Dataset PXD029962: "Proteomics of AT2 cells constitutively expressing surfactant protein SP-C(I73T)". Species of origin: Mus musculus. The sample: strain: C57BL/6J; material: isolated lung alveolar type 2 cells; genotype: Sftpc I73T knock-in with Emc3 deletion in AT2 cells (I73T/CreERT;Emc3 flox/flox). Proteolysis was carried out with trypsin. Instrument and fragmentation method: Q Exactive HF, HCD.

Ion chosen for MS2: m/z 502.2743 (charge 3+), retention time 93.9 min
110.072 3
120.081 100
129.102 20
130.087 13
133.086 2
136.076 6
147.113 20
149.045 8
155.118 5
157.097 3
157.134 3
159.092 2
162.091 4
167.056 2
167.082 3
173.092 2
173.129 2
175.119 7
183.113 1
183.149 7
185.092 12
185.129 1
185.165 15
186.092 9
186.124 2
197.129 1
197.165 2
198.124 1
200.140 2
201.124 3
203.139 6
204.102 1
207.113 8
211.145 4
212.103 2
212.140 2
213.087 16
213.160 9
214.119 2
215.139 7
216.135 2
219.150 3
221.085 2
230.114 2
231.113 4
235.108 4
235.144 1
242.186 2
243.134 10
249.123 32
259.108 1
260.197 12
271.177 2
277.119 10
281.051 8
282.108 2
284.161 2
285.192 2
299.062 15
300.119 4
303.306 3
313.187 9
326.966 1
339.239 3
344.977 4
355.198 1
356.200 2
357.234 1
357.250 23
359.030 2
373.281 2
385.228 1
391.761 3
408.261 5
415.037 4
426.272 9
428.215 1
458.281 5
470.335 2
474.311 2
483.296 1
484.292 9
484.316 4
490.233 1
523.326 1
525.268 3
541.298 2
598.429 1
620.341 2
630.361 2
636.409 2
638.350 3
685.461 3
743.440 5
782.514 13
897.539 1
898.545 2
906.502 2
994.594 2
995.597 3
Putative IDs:
1) FEFSPDPSKIPIK, 0.99
Modified residues: none | Molecular formula: C72H109N15O20 | Calculated mass: 1503.7973 Da | Explained intensity: 61% | Cleavages seen: 10 of 12 | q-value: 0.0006 | From protein: Cytochrome P450 4B1 (Cyp4b1, Q64462) | Residues: 474-486 | Neutral mass: 1503.801 Da | Residues the ladder does not order: F1-E2, F3-S4
Fragment ions: {"y1 +K": 147.113, "y2 +I": 260.197, "y3 +P": 357.250, "y4 +I": 470.335, "y5 +K": 598.429, "y6 +S": 685.461, "y7 +P": 782.514, "y7++": 391.761, "y8 +D": 897.539, "y9 +P": 994.594, "b2 +FE": 277.119, "y1-H2O": 129.102, "y1-NH3": 130.087, "y2-H2O": 242.186, "y3-H2O": 339.239, "b2-H2O": 259.108, "a2": 249.123, "internal SP-CO": 157.097, "internal SP-H2O": 167.082, "internal IP-CO": 183.149, "internal SP": 185.092, "internal SK-H2O": 198.124, "internal FS-CO": 207.113, "internal IP": 211.145, "internal PD": 213.087, "internal SK": 216.135, "internal FS": 235.108, "internal SPD-H2O": 282.108, "internal SPD": 300.119, "internal PSK": 313.187, "internal PSKI": 426.272, "internal DPSK": 428.215, "internal PSKIP": 523.326, "internal PDPSK": 525.268, "internal PSKIPI": 636.409, "internal PDPSKI": 638.350, "imm F": 120.081, "y9 isotope": 995.597}